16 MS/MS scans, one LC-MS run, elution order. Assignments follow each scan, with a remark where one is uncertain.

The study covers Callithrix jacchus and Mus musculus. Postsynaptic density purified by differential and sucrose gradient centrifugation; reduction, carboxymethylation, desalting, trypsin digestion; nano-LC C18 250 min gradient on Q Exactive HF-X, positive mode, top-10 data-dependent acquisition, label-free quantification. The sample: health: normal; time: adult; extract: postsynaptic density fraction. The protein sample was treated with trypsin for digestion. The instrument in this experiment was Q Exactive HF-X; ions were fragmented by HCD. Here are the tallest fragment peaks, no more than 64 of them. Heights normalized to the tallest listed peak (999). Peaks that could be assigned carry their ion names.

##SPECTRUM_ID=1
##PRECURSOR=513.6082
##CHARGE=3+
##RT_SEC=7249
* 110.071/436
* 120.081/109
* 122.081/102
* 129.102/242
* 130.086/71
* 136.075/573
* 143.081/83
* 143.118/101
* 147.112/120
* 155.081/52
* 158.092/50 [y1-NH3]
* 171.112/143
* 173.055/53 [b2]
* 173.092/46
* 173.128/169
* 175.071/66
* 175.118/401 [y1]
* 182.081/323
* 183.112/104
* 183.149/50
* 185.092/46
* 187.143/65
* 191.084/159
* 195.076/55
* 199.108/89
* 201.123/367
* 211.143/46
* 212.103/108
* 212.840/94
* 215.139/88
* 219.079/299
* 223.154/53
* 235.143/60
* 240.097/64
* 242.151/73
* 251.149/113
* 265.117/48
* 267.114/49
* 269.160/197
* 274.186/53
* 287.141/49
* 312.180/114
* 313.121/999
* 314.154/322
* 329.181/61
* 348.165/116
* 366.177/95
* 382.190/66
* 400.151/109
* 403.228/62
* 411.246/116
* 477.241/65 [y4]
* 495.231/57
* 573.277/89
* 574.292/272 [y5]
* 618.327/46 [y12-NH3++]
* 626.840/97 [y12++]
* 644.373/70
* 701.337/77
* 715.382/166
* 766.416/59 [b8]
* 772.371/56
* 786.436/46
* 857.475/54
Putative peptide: DGLGRPLGPTPSQSR selected as M+1 [0.85]
Theoretical neutral mass: 1536.8009 Da

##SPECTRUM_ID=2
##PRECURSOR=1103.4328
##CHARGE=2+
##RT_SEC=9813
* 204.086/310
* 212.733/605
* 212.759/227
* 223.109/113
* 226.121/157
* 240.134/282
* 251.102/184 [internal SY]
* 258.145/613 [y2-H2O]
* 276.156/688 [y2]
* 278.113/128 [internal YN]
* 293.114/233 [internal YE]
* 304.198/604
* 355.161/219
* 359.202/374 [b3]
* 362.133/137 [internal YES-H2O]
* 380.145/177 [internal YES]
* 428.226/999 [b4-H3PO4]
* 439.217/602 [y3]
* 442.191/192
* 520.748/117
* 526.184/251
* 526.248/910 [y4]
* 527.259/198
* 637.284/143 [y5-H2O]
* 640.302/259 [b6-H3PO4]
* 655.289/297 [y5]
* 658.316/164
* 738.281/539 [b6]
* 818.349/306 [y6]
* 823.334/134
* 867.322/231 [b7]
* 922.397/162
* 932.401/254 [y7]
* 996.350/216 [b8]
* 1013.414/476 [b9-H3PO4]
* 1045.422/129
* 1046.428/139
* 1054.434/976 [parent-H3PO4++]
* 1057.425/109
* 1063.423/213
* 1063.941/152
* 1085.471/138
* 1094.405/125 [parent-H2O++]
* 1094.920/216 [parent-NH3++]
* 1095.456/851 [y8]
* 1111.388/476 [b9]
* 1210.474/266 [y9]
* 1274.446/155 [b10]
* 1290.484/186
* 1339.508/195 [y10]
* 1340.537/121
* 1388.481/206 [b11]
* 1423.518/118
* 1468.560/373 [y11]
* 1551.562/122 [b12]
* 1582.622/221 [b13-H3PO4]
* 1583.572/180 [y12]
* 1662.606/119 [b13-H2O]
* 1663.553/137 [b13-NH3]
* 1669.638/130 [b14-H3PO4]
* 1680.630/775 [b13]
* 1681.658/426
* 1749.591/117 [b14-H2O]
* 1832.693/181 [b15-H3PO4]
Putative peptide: TTRS[+79.9663]PDEEDYNYESYEK [0.98]
Theoretical neutral mass: 2204.8423 Da

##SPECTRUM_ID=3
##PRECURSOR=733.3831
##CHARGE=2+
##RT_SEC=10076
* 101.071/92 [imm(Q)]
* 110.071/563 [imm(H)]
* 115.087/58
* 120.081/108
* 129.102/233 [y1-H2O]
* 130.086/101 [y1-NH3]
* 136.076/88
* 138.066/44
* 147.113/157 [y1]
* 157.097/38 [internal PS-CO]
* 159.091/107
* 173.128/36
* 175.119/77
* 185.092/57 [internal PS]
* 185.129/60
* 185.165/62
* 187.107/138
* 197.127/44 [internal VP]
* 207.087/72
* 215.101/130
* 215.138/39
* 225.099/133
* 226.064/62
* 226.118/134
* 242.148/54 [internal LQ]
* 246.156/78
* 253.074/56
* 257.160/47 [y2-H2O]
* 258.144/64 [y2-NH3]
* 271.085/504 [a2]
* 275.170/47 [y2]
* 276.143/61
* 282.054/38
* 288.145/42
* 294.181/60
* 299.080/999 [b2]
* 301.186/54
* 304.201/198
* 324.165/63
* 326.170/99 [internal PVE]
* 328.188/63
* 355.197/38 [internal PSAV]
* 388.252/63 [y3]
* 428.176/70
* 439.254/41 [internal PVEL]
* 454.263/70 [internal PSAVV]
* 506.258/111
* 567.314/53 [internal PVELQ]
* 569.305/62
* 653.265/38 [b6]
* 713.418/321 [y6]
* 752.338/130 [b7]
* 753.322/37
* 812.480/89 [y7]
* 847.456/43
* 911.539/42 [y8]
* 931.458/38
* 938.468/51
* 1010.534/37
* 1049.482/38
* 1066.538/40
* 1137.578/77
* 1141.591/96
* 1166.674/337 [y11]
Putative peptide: HC[+58.0055]PSAVVPVELQK selected as M+1 [0.99]
Theoretical neutral mass: 1463.7442 Da

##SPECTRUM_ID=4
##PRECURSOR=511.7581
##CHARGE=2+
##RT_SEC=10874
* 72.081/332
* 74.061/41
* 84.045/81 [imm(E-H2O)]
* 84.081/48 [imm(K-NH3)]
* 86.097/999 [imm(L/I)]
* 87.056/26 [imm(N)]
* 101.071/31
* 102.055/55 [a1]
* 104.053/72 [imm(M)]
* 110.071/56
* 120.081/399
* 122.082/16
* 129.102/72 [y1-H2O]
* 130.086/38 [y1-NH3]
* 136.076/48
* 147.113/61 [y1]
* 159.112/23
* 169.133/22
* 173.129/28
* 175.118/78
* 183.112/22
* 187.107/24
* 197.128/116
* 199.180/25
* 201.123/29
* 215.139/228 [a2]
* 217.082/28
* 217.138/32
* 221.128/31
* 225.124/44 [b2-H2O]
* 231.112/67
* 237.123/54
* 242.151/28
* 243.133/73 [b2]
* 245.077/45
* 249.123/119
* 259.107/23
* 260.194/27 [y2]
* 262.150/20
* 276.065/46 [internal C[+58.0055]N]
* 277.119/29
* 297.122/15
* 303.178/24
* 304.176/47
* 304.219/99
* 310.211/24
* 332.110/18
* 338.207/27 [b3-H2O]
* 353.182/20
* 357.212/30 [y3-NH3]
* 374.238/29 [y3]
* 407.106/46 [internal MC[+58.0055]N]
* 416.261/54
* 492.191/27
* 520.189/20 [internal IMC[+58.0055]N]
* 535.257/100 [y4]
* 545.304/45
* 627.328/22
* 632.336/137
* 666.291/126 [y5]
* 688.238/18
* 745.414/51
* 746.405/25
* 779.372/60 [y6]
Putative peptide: ELIMC[+58.0055]NIK selected as M+1 [0.99]
Theoretical neutral mass: 1020.4984 Da

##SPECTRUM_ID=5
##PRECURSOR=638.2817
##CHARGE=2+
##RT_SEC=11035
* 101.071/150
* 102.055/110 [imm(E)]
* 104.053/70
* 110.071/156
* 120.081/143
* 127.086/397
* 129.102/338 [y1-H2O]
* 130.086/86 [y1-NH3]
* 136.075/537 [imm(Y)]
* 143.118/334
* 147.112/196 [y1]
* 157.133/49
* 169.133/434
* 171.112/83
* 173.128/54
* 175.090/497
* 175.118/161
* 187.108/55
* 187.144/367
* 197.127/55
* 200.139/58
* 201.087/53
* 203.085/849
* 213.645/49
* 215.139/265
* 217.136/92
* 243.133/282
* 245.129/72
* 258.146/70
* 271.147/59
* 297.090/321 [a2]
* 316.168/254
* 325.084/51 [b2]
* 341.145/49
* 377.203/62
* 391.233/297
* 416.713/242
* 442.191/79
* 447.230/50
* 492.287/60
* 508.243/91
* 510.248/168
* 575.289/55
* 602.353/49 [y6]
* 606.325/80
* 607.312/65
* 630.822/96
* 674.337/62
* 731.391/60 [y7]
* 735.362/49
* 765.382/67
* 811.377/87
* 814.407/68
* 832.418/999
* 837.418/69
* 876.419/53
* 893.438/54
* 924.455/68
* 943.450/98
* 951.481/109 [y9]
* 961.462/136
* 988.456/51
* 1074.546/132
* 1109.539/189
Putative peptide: C[+58.0055]YGYEGIDAVK [0.70]

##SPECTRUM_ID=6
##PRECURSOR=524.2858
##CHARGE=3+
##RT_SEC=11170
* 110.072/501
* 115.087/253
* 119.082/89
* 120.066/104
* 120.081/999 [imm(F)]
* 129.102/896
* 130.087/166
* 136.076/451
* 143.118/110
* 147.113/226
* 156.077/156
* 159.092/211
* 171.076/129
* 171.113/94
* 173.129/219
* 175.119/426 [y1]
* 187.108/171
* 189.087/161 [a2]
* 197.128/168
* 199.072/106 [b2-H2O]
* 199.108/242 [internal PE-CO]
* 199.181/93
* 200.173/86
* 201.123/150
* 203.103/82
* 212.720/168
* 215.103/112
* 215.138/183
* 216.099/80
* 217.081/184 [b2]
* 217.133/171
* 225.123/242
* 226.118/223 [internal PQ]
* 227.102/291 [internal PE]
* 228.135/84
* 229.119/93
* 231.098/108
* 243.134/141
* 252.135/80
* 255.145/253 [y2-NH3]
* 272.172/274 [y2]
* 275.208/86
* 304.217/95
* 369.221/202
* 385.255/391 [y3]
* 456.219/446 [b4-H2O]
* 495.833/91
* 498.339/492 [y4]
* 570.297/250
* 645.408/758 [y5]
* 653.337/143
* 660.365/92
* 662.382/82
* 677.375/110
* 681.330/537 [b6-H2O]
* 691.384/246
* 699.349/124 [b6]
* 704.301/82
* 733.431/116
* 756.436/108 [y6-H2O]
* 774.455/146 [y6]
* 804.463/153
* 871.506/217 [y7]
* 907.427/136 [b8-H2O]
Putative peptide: ESTRPQPEFLLPR selected as M+1 [0.99]
Theoretical neutral mass: 1568.8311 Da

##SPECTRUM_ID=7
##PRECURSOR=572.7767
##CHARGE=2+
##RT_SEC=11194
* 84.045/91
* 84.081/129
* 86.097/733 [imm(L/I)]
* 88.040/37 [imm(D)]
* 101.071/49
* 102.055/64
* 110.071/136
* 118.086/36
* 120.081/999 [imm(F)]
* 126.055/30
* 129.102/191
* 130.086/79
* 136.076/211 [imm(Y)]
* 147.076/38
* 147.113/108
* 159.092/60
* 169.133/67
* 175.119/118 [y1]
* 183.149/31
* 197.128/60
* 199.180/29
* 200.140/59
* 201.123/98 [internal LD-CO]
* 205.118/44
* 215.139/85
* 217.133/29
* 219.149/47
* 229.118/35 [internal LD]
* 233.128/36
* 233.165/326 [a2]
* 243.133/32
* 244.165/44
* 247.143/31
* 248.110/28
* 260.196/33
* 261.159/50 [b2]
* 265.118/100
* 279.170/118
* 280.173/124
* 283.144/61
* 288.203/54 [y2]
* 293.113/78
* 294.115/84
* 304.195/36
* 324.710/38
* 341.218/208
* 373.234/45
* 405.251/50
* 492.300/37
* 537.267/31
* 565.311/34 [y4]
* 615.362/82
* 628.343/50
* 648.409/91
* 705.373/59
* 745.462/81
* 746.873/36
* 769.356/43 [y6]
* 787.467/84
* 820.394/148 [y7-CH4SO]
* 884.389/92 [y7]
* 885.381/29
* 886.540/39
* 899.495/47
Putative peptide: FLDGM[+15.9949]NYLR [0.55]

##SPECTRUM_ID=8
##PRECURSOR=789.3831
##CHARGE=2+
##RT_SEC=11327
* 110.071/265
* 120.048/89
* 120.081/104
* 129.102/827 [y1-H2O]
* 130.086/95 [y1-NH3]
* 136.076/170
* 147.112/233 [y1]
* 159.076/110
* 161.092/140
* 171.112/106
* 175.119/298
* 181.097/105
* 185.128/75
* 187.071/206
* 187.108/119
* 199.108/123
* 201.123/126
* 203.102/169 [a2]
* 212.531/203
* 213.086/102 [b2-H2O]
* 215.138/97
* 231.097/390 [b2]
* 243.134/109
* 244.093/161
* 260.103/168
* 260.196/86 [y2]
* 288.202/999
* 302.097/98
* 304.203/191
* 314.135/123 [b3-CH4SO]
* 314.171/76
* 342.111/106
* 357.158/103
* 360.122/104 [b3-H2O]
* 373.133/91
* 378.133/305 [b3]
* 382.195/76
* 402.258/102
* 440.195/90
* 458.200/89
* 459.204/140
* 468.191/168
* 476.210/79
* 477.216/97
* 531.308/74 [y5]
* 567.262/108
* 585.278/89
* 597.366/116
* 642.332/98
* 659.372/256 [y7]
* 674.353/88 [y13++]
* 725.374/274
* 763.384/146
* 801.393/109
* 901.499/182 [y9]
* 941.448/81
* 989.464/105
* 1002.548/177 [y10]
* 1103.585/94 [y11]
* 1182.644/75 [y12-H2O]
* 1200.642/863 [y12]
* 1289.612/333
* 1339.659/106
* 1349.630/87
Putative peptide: TEM[+15.9949]PTTLEGAEAAIK [0.90]
Theoretical neutral mass: 1576.7654 Da
Specificity: one end was not made by the enzyme

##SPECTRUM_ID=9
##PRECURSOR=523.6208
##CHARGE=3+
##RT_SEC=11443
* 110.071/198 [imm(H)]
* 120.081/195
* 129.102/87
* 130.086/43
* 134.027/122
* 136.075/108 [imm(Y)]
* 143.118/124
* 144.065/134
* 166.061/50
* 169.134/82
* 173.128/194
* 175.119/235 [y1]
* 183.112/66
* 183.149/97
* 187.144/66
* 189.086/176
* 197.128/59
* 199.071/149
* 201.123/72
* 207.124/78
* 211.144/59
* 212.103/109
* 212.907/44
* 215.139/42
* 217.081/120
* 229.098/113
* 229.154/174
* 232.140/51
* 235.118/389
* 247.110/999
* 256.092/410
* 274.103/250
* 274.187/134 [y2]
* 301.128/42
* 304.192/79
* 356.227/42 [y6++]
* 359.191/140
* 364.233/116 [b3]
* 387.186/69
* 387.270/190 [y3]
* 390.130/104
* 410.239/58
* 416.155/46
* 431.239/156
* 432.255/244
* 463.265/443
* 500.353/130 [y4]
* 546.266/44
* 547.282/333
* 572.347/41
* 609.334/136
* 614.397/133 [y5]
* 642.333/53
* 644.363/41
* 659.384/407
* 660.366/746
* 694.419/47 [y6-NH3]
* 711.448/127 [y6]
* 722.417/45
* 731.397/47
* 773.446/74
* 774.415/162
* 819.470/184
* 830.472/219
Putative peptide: IIHYDSEPNLLVR [0.99]
Theoretical neutral mass: 1567.8358 Da
Specificity: one end was not made by the enzyme

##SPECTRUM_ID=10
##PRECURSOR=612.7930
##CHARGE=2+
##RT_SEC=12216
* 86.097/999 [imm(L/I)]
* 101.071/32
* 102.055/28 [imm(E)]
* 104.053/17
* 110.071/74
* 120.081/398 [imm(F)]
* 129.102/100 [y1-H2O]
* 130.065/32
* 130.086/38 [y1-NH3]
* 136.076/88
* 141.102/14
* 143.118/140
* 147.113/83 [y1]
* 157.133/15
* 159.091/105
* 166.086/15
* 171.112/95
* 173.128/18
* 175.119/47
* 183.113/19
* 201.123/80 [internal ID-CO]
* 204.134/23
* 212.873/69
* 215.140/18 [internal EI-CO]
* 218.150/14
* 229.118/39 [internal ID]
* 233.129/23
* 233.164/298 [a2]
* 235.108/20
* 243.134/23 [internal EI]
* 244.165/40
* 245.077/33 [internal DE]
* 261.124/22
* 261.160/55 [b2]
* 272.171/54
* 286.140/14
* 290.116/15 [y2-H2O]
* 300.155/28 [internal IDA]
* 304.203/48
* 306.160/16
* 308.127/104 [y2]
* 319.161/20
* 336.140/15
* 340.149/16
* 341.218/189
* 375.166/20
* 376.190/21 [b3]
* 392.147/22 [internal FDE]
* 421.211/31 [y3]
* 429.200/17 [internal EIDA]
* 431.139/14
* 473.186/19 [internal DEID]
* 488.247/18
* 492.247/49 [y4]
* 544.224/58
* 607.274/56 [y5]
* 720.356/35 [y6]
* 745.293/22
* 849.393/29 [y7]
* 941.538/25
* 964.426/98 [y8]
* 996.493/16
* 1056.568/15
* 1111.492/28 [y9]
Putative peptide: IFDEIDAIC[+58.0055]K [0.99]
Theoretical neutral mass: 1223.5744 Da
Specificity: one end was not made by the enzyme

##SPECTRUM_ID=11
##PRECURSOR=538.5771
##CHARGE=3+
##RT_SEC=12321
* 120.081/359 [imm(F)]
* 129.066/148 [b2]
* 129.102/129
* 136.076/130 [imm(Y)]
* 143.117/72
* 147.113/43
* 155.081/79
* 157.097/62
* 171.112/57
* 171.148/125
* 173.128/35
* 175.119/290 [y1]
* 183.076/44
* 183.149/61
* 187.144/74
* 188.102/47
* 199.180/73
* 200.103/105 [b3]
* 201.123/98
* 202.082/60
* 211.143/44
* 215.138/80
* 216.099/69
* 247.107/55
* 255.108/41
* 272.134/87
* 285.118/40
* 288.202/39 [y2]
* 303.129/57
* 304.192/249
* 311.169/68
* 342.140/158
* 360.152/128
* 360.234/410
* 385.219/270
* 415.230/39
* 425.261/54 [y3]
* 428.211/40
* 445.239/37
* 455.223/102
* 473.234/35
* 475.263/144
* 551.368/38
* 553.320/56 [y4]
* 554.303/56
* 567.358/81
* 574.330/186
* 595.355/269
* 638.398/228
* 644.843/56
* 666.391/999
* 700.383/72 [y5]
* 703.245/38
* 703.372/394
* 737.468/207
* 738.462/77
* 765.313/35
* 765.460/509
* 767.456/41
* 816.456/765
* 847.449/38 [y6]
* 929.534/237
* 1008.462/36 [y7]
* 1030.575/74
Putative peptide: GAAQYDC[+58.0055]FFQHLR [0.98]
Theoretical neutral mass: 1612.7093 Da
Specificity: one end was not made by the enzyme

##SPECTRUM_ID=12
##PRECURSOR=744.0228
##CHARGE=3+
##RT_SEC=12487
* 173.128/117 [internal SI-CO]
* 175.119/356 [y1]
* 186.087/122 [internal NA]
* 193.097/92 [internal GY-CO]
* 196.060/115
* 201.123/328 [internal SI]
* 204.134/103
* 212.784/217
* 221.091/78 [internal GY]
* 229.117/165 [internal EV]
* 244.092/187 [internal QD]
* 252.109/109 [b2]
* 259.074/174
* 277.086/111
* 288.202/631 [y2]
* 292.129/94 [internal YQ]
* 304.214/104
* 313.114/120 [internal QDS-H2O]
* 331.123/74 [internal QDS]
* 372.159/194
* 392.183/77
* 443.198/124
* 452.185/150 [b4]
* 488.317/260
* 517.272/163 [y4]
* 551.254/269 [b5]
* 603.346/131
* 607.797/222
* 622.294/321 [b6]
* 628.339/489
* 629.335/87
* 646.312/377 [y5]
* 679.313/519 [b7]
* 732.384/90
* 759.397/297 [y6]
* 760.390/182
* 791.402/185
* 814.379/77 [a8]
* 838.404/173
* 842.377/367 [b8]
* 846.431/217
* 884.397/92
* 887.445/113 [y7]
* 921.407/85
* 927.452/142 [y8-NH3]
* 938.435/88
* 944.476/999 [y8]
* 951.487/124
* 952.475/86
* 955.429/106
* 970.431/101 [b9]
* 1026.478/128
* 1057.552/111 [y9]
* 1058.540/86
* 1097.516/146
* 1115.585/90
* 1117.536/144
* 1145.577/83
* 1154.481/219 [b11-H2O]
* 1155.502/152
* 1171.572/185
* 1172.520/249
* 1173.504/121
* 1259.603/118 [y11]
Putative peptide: HNAEVAGYQDSIGQLENDLR selected as M+1 [0.99]
Theoretical neutral mass: 2228.0458 Da

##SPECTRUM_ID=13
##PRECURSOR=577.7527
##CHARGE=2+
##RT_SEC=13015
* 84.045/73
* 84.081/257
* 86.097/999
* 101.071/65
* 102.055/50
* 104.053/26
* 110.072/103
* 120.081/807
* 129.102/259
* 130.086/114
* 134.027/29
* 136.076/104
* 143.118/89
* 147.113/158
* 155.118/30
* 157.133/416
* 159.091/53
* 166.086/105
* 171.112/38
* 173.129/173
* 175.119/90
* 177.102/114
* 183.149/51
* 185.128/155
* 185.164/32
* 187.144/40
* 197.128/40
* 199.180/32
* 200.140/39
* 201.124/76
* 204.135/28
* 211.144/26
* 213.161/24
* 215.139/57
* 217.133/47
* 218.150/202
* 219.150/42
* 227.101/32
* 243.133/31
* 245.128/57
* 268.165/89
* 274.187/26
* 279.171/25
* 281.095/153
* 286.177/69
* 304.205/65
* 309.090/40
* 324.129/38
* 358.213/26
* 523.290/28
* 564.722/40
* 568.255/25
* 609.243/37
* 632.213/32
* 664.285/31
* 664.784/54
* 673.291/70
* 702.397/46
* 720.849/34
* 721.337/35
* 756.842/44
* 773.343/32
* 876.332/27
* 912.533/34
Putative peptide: no reliable match

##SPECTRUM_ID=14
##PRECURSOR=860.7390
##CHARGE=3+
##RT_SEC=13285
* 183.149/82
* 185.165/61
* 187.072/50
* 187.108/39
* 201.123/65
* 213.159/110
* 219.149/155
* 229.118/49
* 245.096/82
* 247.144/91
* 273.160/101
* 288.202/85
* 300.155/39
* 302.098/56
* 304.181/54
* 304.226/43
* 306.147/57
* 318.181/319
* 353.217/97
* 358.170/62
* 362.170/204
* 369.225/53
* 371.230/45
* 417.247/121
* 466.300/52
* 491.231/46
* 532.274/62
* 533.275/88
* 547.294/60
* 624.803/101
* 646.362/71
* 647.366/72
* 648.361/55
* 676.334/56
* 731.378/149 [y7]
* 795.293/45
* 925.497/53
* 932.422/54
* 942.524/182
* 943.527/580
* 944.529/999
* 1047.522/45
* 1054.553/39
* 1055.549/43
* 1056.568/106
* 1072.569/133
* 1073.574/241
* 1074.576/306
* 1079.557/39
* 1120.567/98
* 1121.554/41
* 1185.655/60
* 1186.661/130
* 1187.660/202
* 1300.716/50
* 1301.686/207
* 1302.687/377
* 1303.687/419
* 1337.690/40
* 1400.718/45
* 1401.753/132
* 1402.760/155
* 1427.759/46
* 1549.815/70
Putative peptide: VYC[+58.0055]EN[+0.9840]QPM[+15.9949]LPIGLSDIPGEAMVK selected as M+1 [0.25]; else VYC[+58.0055]ENQPM[+15.9949]LPIGLSDIPGEAMVK selected as M+2 [0.20]
A deamidated peptide is hard to tell from a heavier isotope of the unmodified one.

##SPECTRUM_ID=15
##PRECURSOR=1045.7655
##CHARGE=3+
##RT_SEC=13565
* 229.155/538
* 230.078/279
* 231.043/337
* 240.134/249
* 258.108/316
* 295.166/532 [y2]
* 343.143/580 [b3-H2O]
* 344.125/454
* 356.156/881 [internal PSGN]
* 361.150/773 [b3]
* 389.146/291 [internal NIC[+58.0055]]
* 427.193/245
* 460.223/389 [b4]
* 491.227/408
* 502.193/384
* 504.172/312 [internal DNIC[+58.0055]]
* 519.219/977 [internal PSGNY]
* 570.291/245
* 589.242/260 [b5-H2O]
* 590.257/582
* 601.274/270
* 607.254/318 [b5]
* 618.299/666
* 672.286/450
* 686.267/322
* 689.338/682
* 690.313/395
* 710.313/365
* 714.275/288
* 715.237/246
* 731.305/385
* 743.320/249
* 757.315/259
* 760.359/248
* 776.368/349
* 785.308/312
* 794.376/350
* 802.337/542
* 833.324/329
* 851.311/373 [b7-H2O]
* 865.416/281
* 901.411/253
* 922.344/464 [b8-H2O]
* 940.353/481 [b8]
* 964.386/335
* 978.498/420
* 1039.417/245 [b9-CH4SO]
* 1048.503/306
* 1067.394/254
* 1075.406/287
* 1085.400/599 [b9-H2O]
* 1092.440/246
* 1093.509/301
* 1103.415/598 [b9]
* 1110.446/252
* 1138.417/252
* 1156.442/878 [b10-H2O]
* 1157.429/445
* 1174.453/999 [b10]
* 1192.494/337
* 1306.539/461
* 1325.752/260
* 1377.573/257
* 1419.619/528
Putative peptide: SSWVM[+15.9949]TC[+58.0055]AYAPSGNYVAC[+58.0055]GGLDNIC[+58.0055]SIY [0.90]
Theoretical neutral mass: 3134.2654 Da
Specificity: one end was not made by the enzyme

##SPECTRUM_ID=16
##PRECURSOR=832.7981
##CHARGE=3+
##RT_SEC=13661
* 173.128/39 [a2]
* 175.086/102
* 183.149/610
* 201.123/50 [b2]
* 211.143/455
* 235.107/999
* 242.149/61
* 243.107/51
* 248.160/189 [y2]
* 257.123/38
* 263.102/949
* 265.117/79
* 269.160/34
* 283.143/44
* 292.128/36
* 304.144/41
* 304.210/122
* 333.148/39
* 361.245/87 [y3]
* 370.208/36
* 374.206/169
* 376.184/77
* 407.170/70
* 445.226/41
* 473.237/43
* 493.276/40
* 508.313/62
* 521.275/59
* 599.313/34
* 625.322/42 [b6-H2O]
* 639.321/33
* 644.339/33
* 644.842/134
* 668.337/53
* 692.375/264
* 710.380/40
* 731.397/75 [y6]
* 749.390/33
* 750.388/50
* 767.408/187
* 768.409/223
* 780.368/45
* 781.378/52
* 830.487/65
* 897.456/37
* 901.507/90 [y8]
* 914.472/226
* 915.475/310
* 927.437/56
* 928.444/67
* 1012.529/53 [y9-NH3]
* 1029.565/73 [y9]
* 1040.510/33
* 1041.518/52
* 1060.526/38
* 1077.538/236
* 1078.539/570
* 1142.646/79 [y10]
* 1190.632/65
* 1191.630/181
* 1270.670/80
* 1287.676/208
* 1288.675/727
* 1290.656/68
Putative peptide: SLNQTVTQLQQLLQAVNQQLTK [0.75]